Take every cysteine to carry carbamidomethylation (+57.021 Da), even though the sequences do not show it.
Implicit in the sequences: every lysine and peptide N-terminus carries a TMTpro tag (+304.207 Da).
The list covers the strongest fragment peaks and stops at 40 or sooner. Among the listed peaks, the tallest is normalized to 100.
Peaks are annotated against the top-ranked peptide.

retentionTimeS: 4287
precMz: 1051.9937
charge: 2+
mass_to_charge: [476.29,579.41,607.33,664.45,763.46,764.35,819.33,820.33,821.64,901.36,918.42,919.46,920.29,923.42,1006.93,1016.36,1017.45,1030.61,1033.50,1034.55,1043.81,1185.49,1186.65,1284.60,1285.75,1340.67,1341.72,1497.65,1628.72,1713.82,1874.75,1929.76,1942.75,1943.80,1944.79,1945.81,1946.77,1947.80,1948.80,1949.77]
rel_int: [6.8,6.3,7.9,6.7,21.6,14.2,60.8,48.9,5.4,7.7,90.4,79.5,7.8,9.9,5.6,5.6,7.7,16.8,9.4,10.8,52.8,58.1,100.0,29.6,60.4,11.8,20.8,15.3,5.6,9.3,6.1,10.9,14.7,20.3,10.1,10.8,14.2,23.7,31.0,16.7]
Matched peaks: 918.42 [y8], 819.33 [y7], 1185.49 [b8], 1043.81 [precursor-17^2+], 1284.60 [b9], 763.46 [b5], 1340.67 [y11], 923.42 [b6], 1033.50 [y9], 607.33 [b3], 901.36 [y8-17], 476.29 [b2], 664.45 [b4], 579.41 [a3], 1016.36 [y9-17]
First choice: GNMGVCFDVPTTESER
How sure: 99%
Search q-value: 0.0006; Source protein: ATP-dependent RNA helicase DDX50 (DDX50, Q9BQ39); Protein positions: 628-643

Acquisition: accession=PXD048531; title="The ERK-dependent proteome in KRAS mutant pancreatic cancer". Sample from Homo sapiens. The study maps ERK-dependent protein and phosphosite changes in KRAS mutant pancreatic cancer cell lines treated with the selective ERK1/2 inhibitor SCH772984 or DMSO for 1 and 24 h. Each cell line forms one TMTpro 16-plex set (quadruplicates per condition and time), fractionated by high-pH reversed phase and analysed for global proteome and Fe-NTA/TiO2-enriched phosphoproteome. Urea lysis, reduction/alkylation, LysC/trypsin digestion, TMTpro 16-plex labelling, high-pH RP fractionation (24 proteome fractions; Fe-NTA then TiO2 phosphoenrichment), nanoLC C18 120 min on Orbitrap Fusion Lumos, SPS-MS3 for proteome, HCD MS2 for phosphoproteome. Experimental condition: material: cultured cells; health: pancreatic ductal adenocarcinoma (KRAS mutant); extract: total peptides (global proteome); multiplexed conditions: SCH772984 1 uM vs vehicle (DMSO), 1 h and 24 h; fraction: 15. Protein digestion was performed with trypsin. Spectra were recorded on Orbitrap Fusion Lumos using CID fragmentation. MS2 resolution: low (0.5 m/z tolerance).